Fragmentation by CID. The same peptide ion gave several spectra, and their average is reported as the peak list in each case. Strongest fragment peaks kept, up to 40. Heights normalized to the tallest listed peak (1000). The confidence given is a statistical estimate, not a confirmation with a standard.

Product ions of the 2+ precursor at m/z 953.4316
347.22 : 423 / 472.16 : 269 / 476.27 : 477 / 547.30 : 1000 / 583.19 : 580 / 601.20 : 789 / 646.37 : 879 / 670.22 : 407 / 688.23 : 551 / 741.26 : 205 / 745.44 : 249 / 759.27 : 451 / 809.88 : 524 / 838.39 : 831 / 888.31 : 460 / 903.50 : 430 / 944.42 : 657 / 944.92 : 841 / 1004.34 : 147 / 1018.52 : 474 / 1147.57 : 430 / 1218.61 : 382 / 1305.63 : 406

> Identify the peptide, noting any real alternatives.
DDGPSESAEDGTVVAEISK
Confidence: 99%

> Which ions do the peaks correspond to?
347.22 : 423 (y3) / 472.16 : 269 (b5) / 476.27 : 477 (y4) / 547.30 : 1000 (y5) / 583.19 : 580 (b6-H2O) / 601.20 : 789 (b6) / 646.37 : 879 (y6) / 670.22 : 407 (b7-H2O) / 688.23 : 551 (b7) / 741.26 : 205 (b8-H2O) / 745.44 : 249 (y7) / 759.27 : 451 (b8) / 809.88 : 524 (y16(2+)) / 838.39 : 831 (y17(2+)) / 888.31 : 460 (b9) / 903.50 : 430 (y9) / 944.42 : 657 (p-H2O(2+)) / 944.92 : 841 (p-H2O(2+)+i) / 1004.34 : 147 (none) / 1018.52 : 474 (y10) / 1147.57 : 430 (y11) / 1218.61 : 382 (y12) / 1305.63 : 406 (y13)